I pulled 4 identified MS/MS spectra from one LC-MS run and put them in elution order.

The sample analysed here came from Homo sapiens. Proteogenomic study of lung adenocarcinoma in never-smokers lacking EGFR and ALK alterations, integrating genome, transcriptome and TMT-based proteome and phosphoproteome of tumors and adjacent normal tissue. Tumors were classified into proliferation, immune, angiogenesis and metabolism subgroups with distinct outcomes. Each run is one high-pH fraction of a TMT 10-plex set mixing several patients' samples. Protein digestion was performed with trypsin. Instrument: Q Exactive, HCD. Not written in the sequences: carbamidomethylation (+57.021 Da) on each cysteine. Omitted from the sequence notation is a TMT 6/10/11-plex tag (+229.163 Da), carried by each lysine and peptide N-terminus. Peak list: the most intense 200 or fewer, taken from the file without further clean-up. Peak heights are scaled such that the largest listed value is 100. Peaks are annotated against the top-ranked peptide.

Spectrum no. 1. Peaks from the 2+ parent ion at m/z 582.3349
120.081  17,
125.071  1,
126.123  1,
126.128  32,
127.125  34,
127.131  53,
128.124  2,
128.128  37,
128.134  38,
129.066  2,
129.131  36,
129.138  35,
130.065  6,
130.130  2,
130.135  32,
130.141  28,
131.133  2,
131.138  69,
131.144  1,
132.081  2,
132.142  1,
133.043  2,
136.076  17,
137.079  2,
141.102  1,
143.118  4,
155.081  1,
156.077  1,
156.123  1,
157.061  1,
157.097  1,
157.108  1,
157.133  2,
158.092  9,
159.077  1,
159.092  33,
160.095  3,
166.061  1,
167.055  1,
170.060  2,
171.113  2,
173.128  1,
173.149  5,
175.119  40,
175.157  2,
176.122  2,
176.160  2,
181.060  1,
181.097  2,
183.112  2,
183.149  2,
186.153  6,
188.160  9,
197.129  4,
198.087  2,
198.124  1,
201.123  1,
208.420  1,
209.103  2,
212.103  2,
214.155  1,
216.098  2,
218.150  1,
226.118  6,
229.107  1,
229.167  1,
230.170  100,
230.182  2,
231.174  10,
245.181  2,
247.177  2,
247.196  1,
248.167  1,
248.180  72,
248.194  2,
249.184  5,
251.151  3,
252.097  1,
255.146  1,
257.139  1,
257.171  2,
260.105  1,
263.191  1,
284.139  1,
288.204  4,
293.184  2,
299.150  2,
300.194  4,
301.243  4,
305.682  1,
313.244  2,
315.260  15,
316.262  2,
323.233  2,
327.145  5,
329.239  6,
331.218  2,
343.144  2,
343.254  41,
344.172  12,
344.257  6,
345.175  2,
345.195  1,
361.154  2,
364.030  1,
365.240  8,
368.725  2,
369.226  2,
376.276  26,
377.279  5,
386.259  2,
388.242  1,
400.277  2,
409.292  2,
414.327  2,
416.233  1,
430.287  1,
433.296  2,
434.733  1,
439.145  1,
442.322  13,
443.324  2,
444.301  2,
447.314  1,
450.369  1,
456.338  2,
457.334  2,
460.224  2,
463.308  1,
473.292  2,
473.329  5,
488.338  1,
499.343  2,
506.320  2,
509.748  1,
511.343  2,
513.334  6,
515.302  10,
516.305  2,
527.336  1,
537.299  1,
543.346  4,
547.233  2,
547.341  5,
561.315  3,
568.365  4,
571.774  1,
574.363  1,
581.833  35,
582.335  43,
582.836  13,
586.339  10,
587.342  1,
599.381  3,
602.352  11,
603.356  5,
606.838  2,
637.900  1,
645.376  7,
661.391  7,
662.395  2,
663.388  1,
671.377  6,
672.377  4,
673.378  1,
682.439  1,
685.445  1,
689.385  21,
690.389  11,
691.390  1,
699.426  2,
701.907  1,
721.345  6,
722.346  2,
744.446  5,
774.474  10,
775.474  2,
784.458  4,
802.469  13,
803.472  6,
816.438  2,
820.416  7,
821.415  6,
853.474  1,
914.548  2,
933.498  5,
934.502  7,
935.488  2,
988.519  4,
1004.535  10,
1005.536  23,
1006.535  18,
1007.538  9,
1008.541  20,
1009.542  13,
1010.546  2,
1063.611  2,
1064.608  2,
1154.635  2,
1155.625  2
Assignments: 175.119: y1 +R, 561.315: y4 +SLW, 721.345: y5 +C, 820.416: y6 +V, 343.254: b1 +L, 442.322: b2 +V, 602.352: b3 +C, 689.385: b4 +S, 802.469: b5 +L, 157.108: y1-H2O, 158.092: y1-NH3, 344.172: y2-NH3, 671.377: b4-H2O, 784.458: b5-H2O, 315.260: a1, 414.327: a2, 574.363: a3, 661.391: a4, 774.474: a5, 581.833: precursor++, 343.144: CSL-H2O internal, 361.154: CSL internal, 460.224: VCSL internal, 547.233: CSLW internal, 133.043: immonium C(cam), 159.092: immonium W, 230.170: whole tag, 126.123: reporter, 126.128: reporter, 127.125: reporter, 127.131: reporter, 128.124: reporter, 128.128: reporter, 128.134: reporter, 129.131: reporter, 129.138: reporter, 130.130: reporter, 130.135: reporter, 130.141: reporter, 131.133: reporter, 131.138: reporter, 131.144: reporter, 132.142: reporter isotope, 160.095: immonium W isotope, 176.122: y1 isotope, 231.174: whole tag isotope, 316.262: a1 isotope, 344.257: b1 isotope, 345.175: y2-NH3 isotope, 443.324: b2 isotope, 582.335: precursor++ isotope, 582.836: precursor++ 2nd isotope, 603.356: b3 isotope, 662.395: a4 isotope, 672.377: b4-H2O isotope, 673.378: b4-H2O 2nd isotope, 690.389: b4 isotope, 691.390: b4 2nd isotope, 722.346: y5 isotope, 775.474: a5 isotope, 803.472: b5 isotope, 821.415: y6 isotope
What it could be:
  LVCSLWR selected as M+1 | 0.99
Mods: only the fixed ones
Share of listed intensity explained: 63%
Cleavages seen: 6 of 6

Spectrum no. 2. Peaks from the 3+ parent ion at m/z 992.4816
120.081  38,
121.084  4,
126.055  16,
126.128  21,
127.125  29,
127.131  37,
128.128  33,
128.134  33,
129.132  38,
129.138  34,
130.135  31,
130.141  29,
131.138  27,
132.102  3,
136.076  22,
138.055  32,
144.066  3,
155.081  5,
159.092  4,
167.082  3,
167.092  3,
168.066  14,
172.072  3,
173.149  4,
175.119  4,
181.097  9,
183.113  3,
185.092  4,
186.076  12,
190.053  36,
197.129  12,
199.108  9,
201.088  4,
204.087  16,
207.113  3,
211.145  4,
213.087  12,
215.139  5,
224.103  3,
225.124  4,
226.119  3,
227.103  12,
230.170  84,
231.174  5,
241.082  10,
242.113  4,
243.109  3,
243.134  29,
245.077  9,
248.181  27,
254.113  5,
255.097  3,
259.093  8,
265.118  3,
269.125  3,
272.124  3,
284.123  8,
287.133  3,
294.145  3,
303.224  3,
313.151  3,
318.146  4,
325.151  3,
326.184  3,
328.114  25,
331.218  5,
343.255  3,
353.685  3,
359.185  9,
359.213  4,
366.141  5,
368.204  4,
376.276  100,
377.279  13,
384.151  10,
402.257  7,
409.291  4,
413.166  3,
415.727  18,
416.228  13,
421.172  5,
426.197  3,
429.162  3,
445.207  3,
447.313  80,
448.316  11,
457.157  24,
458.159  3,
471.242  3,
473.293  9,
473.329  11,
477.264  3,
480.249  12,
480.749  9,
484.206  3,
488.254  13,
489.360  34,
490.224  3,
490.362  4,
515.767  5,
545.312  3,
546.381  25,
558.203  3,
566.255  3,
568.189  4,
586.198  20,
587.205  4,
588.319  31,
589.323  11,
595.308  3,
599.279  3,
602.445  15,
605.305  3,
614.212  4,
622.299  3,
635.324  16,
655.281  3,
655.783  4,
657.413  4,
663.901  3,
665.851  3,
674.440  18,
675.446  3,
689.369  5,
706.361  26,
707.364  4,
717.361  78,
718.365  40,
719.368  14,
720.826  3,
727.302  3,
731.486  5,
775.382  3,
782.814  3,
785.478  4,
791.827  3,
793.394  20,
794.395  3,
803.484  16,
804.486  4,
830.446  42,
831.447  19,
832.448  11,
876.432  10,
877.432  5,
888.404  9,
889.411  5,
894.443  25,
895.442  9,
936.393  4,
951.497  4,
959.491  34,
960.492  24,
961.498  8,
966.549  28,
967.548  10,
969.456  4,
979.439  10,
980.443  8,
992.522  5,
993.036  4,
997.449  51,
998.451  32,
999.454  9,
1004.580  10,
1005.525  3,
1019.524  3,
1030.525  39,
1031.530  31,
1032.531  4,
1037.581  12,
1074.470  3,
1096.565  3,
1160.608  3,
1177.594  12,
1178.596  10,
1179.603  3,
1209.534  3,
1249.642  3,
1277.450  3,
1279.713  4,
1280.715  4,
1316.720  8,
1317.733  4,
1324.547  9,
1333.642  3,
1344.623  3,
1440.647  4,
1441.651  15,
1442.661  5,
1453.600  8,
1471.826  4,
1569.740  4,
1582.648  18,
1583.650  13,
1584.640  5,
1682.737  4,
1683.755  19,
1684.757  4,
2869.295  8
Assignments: 132.102: y1 +L, 936.393: y9, 1440.647: y14, 720.826: y14++, 1682.737: y18, 331.218: b1 +T, 402.257: b2 +A, 473.293: b3 +A, 588.319: b4 +D, 717.361: b5 +E, 830.446: b6 +L, 959.491: b7 +E, 1030.525: b8 +A, 1177.594: b9 +F, 243.134: y2-H2O, 303.224: a1, 689.369: a5, 172.072: GGG internal, 226.119: GAP internal, 243.109: GGGA internal, 269.125: PGGG internal, 368.204: PGGR internal, 384.151: PGGGD internal, 120.081: immonium F, 136.076: immonium Y, 230.170: whole tag, 126.128: reporter, 127.125: reporter, 127.131: reporter, 128.128: reporter, 128.134: reporter, 129.132: reporter, 129.138: reporter, 130.135: reporter, 130.141: reporter, 131.138: reporter, 121.084: immonium F isotope, 231.174: whole tag isotope, 589.323: b4 isotope, 718.365: b5 isotope, 719.368: b5 2nd isotope, 831.447: b6 isotope, 832.448: b6 2nd isotope, 960.492: b7 isotope, 961.498: b7 2nd isotope, 1031.530: b8 isotope, 1032.531: b8 2nd isotope, 1178.596: b9 isotope, 1179.603: b9 2nd isotope, 1441.651: y14 isotope, 1442.661: y14 2nd isotope
What it could be:
  TAADELEAFLGGGAPGGRHPGGGDYEEL selected as M+3 | 0.90
Mods: only the fixed ones
Share of listed intensity explained: 42%
Cleavages seen: 13 of 27
Organism: Homo sapiens

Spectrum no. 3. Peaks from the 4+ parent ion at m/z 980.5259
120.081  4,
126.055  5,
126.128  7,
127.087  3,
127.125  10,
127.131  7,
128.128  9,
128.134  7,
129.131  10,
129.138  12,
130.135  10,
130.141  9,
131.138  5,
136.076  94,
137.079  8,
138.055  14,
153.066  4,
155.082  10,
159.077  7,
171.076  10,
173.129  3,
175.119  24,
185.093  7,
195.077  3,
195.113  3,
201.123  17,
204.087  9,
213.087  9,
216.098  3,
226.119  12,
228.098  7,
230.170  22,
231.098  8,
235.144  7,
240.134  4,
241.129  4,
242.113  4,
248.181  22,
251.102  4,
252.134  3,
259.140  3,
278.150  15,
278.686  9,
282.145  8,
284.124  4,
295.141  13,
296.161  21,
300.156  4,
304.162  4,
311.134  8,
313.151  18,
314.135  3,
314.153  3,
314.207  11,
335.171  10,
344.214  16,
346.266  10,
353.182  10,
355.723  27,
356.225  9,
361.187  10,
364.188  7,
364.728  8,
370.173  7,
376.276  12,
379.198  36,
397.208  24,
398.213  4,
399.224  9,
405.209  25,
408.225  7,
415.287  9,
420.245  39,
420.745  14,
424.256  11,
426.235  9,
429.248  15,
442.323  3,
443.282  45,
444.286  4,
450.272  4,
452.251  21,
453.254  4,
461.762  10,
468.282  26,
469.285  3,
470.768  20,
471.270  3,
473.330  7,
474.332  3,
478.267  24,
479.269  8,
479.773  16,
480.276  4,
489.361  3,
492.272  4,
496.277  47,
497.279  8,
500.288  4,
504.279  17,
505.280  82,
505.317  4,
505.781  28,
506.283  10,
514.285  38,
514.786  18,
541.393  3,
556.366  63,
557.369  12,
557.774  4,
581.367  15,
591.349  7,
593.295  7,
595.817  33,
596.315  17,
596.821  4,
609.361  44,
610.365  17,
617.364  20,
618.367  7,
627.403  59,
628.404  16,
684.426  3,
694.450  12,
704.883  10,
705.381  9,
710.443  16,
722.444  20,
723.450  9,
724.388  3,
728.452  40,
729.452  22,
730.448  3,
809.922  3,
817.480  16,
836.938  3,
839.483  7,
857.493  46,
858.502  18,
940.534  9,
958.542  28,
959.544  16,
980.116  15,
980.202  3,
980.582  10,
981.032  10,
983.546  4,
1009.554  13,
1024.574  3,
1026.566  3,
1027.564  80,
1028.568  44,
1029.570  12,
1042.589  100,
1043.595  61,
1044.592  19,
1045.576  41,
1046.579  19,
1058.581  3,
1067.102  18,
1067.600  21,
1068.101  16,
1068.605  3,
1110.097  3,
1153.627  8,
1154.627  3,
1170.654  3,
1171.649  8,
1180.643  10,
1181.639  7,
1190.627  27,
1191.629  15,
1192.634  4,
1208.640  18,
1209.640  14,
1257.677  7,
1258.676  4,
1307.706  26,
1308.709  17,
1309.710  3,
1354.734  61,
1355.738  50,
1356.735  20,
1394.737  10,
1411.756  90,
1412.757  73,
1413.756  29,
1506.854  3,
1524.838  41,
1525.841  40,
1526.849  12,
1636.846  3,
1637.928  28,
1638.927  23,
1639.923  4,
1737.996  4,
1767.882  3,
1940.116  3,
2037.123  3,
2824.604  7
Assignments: 175.119: y1 +R, 304.162: y2 +E, 405.209: y3 +T, 504.279: y4 +V, 617.364: y5 +I, 817.480: y7 +SL, 1042.589: y9 +PQ, 1170.654: y10 +Q, 1257.677: y11 +S, 1354.734: y12 +P, 1411.756: y13 +G, 1524.838: y14 +L, 1637.928: y15 +I, 1067.102: y20++, 344.214: b1 +N, 443.282: b2 +V, 556.366: b3 +I, 627.403: b4 +A, 728.452: b5 +T, 857.493: b6 +E, 958.542: b7 +T, 1045.576: b8 +S, 1208.640: b9 +Y, 1307.706: b10 +V, 1024.574: y9-H2O, 1153.627: y10-NH3, 1394.737: y13-NH3, 1058.581: y20-NH3++, 710.443: b5-H2O, 839.483: b6-H2O, 940.534: b7-H2O, 1027.564: b8-H2O, 1190.627: b9-H2O, 1767.882: b15-NH3, 415.287: a2, 1180.643: a9, 127.087: GP-CO internal, 155.082: GP internal, 159.077: TG internal, 173.129: VT-CO internal, 185.093: PS internal, 195.113: PP internal, 201.123: VT internal, 213.087: TE-H2O internal, 216.098: SQ internal, 226.119: QP internal, 231.098: TE internal, 242.113: GPS internal, 251.102: SY internal, 278.150: PPT-H2O internal, 282.145: PTT-H2O internal, 295.141: PSQ-H2O internal, 296.161: PPT internal, 300.156: PTT internal, 313.151: PSQ internal, 314.207: TVI internal, 364.188: YVT internal, 370.173: GPSQ internal, 397.208: PPTT internal, 399.224: PTTV internal, 426.235: PQSL internal, 496.277: PPTTV internal, 609.361: PPTTVI internal, 136.076: immonium Y, 230.170: whole tag, 126.128: reporter, 127.125: reporter, 127.131: reporter, 128.128: reporter, 128.134: reporter, 129.131: reporter, 129.138: reporter, 130.135: reporter, 130.141: reporter, 131.138: reporter, 137.079: immonium Y isotope, 314.153: PSQ internal isotope, 398.213: PPTT internal isotope, 444.286: b2 isotope, 497.279: PPTTV internal isotope, 505.280: y4 isotope, 506.283: y4 2nd isotope, 557.369: b3 isotope, 610.365: PPTTVI internal isotope, 618.367: y5 isotope, 628.404: b4 isotope, 729.452: b5 isotope, 858.502: b6 isotope, 959.544: b7 isotope, 1028.568: b8-H2O isotope, 1029.570: b8-H2O 2nd isotope, 1043.595: y9 isotope, 1044.592: y9 2nd isotope, 1046.579: b8 isotope, 1067.600: y20++ isotope, 1068.101: y20++ 2nd isotope, 1068.605: y20++ 3rd isotope, 1154.627: y10-NH3 isotope, 1171.649: y10 isotope, 1181.639: a9 isotope, 1191.629: b9-H2O isotope, 1192.634: b9-H2O 2nd isotope, 1209.640: b9 isotope, 1258.676: y11 isotope, 1308.709: b10 isotope, 1309.710: b10 2nd isotope, 1355.738: y12 isotope, 1356.735: y12 2nd isotope, 1412.757: y13 isotope, 1413.756: y13 2nd isotope, 1525.841: y14 isotope, 1526.849: y14 2nd isotope, 1638.927: y15 isotope, 1639.923: y15 2nd isotope
What it could be:
  NVIATETSYVTGSTMPPTTVILGPSQPQSLIVTER selected as M+2 | 0.99
Mods: only the fixed ones
Share of listed intensity explained: 73%
Cleavages seen: 24 of 34
Organism: Homo sapiens

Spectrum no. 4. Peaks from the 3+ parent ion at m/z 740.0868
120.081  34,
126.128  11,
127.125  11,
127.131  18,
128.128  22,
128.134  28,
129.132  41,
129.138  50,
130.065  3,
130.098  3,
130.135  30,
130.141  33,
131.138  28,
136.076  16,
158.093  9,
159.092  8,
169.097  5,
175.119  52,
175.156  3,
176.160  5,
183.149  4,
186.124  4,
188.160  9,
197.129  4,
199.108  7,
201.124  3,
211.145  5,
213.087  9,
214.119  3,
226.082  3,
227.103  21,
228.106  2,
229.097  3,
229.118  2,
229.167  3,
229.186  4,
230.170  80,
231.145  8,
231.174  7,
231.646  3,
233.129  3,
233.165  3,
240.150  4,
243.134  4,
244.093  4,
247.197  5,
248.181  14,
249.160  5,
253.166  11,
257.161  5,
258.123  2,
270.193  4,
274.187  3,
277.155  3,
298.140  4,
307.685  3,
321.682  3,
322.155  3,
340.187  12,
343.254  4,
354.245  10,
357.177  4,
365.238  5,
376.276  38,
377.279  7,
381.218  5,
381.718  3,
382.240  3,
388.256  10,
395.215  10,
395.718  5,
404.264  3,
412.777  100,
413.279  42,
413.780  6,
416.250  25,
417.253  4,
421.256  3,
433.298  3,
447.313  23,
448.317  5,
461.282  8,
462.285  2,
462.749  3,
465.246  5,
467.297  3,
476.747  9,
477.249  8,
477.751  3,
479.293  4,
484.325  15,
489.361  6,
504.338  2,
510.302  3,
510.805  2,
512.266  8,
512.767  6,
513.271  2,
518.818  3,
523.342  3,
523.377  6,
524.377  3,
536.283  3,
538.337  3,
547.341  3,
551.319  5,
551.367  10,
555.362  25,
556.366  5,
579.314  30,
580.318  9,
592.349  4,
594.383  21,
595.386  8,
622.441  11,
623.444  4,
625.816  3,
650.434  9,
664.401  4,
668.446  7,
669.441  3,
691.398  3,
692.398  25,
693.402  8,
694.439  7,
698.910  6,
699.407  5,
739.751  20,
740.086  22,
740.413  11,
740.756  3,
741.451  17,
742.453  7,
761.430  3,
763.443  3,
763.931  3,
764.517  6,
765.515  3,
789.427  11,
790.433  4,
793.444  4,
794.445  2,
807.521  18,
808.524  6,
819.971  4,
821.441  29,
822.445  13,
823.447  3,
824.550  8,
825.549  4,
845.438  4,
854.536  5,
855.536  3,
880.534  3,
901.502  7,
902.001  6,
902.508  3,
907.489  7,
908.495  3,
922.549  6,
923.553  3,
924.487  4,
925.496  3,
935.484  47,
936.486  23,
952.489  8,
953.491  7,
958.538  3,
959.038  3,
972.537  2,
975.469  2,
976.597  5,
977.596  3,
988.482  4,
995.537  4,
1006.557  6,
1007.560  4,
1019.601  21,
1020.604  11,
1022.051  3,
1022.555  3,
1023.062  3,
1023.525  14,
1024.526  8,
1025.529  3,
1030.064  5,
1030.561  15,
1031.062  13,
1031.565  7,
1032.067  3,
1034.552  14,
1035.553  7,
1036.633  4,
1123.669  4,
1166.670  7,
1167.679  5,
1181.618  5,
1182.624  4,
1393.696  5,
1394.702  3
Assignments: 175.119: y1 +R, 274.187: y2 +V, 484.325: y4 +PI, 555.362: y5 +A, 824.550: y7 +LR, 412.777: y7++, 1036.633: y9 +PD, 518.818: y9++, 592.349: y10++ +F, 698.910: y12++ +NV, 819.971: y14++ +LE, 901.502: y15++ +Y, 416.250: b1 +W, 579.314: b2 +Y, 692.398: b3 +L, 821.441: b4 +E, 935.484: b5 +N, 1034.552: b6 +V, 1181.618: b7 +F, 1393.696: b9 +PD, 972.537: b14++, 158.093: y1-NH3, 257.161: y2-NH3, 467.297: y4-NH3, 538.337: y5-NH3, 694.439: y6-NH3, 807.521: y7-NH3, 404.264: y7-NH3++, 922.549: y8-NH3, 461.282: y8-H2O++, 1019.601: y9-NH3, 510.302: y9-NH3++, 1166.670: y10-NH3, 388.256: a1, 551.319: a2, 664.401: a3, 793.444: a4, 907.489: a5, 1006.557: a6, 739.751: precursor+++, 169.097: AP internal, 183.149: PI-CO internal, 186.124: NV-CO internal, 201.124: DL-CO internal, 211.145: PI internal, 213.087: PD internal, 214.119: NV internal, 226.082: EN-H2O internal, 229.118: DL internal, 243.134: LE internal, 244.093: EN internal, 249.160: YL-CO internal, 270.193: LR internal, 277.155: YL internal, 357.177: LEN internal, 120.081: immonium F, 136.076: immonium Y, 159.092: immonium W, 230.170: whole tag, 126.128: reporter, 127.125: reporter, 127.131: reporter, 128.128: reporter, 128.134: reporter, 129.132: reporter, 129.138: reporter, 130.135: reporter, 130.141: reporter, 131.138: reporter, 231.174: whole tag isotope, 413.279: y7++ isotope, 413.780: y7++ 2nd isotope, 417.253: b1 isotope, 510.805: y9-NH3++ isotope, 556.366: y5 isotope, 580.318: b2 isotope, 693.402: b3 isotope, 699.407: y12++ isotope, 740.086: precursor+++ isotope, 740.413: precursor+++ 2nd isotope, 794.445: a4 isotope, 808.524: y7-NH3 isotope, 822.445: b4 isotope, 823.447: b4 2nd isotope, 825.549: y7 isotope, 902.001: y15++ isotope, 902.508: y15++ 2nd isotope, 908.495: a5 isotope, 923.553: y8-NH3 isotope, 936.486: b5 isotope, 1007.560: a6 isotope, 1020.604: y9-NH3 isotope, 1035.553: b6 isotope, 1167.679: y10-NH3 isotope, 1182.624: b7 isotope, 1394.702: b9 isotope
What it could be:
  WYLENVFPDLRAPIVR selected as M+1 | 0.99
Mods: only the fixed ones
Share of listed intensity explained: 67%
Cleavages seen: 12 of 15
Organism: Homo sapiens